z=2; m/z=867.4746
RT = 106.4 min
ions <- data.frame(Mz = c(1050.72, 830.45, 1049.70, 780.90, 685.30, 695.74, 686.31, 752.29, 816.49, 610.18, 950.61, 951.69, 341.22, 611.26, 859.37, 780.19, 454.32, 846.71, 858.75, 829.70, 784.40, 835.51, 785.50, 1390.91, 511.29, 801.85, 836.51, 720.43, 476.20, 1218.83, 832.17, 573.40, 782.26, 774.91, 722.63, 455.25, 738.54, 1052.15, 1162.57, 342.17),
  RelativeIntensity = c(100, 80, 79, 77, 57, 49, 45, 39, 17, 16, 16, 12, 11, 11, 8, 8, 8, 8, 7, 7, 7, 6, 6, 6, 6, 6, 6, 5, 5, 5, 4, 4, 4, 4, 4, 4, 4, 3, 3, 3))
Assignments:
y8	685.30
y9	784.40
b5	722.63
b6	835.51
b7	950.61
b8	1049.70
b12²⁺	695.74
b13²⁺	752.29
b14²⁺	780.90
b15²⁺	830.45
precursor-NH3²⁺	859.37
b7 M+1	951.69
Peptide call: [TMT6plex]-HIGANIDVPAGDIGVG, 99%
Modifications: a TMT 6/10/11-plex tag on the N-terminus | Theoretical neutral mass: 1732.9311 Da | Precursor error: +2.1 ppm | Bond coverage: 8 of 15 | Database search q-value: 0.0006 | Species: Paratrimastix pyriformis

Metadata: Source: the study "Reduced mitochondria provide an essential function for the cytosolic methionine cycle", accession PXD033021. The biological material was derived from Paratrimastix pyriformis. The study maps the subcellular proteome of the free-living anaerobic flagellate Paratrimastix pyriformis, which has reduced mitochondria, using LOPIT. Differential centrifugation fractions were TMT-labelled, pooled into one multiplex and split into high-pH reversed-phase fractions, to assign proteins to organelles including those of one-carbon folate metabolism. Experimental condition: material: cells; tmt channels: differential centrifugation subcellular fractions (LOPIT). The protease used was trypsin. Tandem mass spectra were obtained on Orbitrap Fusion by means of CID fragmentation. The fragment scans are low resolution (about ±0.5 m/z).